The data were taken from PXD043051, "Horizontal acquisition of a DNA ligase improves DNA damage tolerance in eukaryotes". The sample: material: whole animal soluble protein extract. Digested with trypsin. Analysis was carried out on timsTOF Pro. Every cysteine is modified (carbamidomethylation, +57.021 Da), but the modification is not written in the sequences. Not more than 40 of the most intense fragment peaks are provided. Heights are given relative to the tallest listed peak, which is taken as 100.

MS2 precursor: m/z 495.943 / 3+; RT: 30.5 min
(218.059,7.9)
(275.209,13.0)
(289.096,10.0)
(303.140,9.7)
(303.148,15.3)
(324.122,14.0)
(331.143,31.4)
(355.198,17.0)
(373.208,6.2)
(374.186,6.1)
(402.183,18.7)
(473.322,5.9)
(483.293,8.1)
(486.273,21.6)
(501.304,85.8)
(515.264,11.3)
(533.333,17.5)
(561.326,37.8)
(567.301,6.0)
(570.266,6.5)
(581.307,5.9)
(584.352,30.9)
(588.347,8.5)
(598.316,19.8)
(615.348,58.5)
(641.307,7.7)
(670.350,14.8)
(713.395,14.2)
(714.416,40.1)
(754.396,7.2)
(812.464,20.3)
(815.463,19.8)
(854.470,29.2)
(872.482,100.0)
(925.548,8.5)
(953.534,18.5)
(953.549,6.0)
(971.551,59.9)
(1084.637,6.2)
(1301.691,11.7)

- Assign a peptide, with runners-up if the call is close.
  1. LACGIVGTVNPEKK	0.99

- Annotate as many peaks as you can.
  218.059 (CG internal); 275.209 (y2); 289.096 (ACG internal); 331.143 (CGI internal); 355.198 (PEK internal); 374.186 (a4); 402.183 (b4); 483.293 (y4-H2O); 501.304 (y4); 515.264 (b5); 598.316 (y5-NH3); 615.348 (y5); 670.350 (b13(2+)); 714.416 (y6); 754.396 (b8-H2O); 815.463 (y7); 854.470 (y8-H2O); 872.482 (y8); 953.549 (y9-H2O); 971.551 (y9); 1084.637 (y10); 1301.691 (y12)